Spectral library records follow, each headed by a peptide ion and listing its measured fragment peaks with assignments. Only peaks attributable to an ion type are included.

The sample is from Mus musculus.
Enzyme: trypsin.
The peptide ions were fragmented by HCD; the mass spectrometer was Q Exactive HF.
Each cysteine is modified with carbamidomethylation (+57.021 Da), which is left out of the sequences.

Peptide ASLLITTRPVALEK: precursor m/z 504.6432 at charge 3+
102.055 15 E immonium
129.102 40 y1-H2O
130.086 26 y1-NH3
131.082 30 a2
147.113 55 y1
159.076 29 b2
254.150 47 b3-H2O
258.145 24 y2-H2O
272.160 15 b3
276.155 18 y2
507.801 43 y9²⁺
564.343 100 y10²⁺
620.885 87 y11²⁺
656.398 10 y6
677.427 29 y12²⁺
720.944 15 y13²⁺
1014.595 23 y9
1127.677 11 y10
Reliability: 0.99